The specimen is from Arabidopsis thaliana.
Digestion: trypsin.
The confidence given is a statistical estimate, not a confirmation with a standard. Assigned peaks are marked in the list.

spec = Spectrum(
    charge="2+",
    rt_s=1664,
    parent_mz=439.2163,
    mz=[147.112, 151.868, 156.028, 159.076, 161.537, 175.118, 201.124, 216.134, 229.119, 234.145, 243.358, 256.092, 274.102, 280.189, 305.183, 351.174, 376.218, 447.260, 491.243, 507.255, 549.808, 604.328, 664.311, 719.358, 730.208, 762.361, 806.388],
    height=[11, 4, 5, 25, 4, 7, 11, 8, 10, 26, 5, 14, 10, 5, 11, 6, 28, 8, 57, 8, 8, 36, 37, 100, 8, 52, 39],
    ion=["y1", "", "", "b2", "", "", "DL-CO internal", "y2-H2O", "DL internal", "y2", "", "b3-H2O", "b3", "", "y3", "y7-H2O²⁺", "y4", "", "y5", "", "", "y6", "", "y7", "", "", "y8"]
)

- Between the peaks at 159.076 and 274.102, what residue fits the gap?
  gap=115.026; residue=aspartate (D); residue mass=115.027

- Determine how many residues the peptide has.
  Residue count: 9.

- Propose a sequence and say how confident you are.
  ASDLDAASK (prob. 99%)

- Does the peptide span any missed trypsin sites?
  Zero.

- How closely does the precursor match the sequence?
  The deviation from the calculated m/z of 439.2167 is -0.9 ppm.

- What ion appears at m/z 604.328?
  That's y6 at m/z 604.328, in other words the last 6 residues (LDAASK), charge 1+.